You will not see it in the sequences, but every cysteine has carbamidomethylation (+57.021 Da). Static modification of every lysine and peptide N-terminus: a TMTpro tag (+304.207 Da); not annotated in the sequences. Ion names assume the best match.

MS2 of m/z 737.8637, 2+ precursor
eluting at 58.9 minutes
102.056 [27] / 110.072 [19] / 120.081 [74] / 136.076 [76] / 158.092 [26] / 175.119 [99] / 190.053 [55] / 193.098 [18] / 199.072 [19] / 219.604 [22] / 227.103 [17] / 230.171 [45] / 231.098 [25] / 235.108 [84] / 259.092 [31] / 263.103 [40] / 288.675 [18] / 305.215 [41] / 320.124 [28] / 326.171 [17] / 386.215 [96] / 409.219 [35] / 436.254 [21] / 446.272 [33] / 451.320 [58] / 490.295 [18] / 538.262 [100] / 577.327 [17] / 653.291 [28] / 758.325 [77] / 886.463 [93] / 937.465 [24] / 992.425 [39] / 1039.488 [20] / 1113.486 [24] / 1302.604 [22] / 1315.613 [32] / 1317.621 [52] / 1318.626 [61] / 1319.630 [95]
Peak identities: 175.119 y1+ | 409.219 y3+ | 538.262 y4+ | 653.291 y5+ | 436.254 b1+ | 937.465 b6+ | 158.092 y1-NH3+ | 102.056 Imm-E | 120.081 Imm-F | 305.215 cleaved tag
Suggested sequence: MGTVEDEFSR - high
Molecular formula: C56[13C]7H100N14[15N]2O22S | Calculated monoisotopic mass: 1473.7094 Da | Precursor mass error: +2.3 ppm | Explained intensity: 28% | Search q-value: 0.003 | Precursor neutral mass: 1473.713 Da | Order not fixed by the main ion series: G2-E5, F8-S9

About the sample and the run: Origin (species): Arabidopsis thaliana. Sample conditions: material: seedlings; medium: MS solid medium. Enzymatic digestion was performed using trypsin. Instrument: Q Exactive HF (fragmentation by HCD).